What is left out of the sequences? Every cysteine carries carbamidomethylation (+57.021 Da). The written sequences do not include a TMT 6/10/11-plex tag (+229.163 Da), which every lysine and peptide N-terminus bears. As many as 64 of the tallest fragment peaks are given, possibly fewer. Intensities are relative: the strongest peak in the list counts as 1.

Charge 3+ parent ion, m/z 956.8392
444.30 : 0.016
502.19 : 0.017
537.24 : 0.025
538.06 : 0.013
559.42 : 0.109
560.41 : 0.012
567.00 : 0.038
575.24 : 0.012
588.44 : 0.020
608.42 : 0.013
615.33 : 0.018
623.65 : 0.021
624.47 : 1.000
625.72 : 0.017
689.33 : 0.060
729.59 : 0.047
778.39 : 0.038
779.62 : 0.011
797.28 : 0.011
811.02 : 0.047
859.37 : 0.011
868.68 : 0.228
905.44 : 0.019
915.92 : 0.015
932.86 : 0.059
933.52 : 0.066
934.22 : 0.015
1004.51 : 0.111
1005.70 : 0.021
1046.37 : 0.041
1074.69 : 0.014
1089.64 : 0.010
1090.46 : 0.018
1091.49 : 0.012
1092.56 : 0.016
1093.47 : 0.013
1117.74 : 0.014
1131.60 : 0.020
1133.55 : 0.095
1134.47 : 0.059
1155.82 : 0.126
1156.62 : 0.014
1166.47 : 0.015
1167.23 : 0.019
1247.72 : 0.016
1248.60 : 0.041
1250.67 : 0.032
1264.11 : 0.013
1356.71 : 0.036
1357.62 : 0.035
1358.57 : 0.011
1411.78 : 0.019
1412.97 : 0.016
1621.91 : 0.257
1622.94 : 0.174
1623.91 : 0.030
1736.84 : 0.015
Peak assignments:
537.24: y5
778.39: y8 +GLA
1004.51: y10 +PE
1133.55: y11 +E
1248.60: y12 +D
1621.91: y15 +PIY
1736.84: y16 +D
1155.82: y19^2 +SKE
559.42: b3 +LTD
567.00: b6^2 +SKE
624.47: b7^2 +D
729.59: b9^2 +PI
811.02: b10^2 +Y
868.68: b11^2 +D
932.86: b12^2 +E
1250.67: b19^2
560.41: b3 iso1
1005.70: y10 iso1
1134.47: y11 iso1
1622.94: y15 iso1
Assignment: LTDSKEDPIYDEPEGLAPAPPR
Estimated confidence: 99%
Elemental formula: C122[13C]8H204N28[15N]2O42
Calculated mass: 2867.4958 Da
Cleavages seen: 10 of 21
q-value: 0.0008
Protein's organism: Mus musculus
Measured neutral mass: 2867.496 Da
Order not shown by the fragments: L1-D3, S4-E6, P8-I9, P13-E14, G15-A17, P18-A19, P20-R22

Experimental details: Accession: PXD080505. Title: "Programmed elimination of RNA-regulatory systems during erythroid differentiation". Species in the dataset: Homo sapiens and Mus musculus. The study asks how the CTLH (GID) ubiquitin ligase complex, directed by YPEL5, eliminates RNA-regulatory proteins during late erythropoiesis. These runs are the 12 basic reversed-phase fractions of one TMT-multiplexed proteomics experiment on sorted blood reticulocytes, apparently comparing mice deficient in UBE2H or MAEA (CTLH pathway components) with controls. Peptides were produced with trypsin as the protease. Fragmentation: CID. MS2 resolution: low (0.5 m/z tolerance).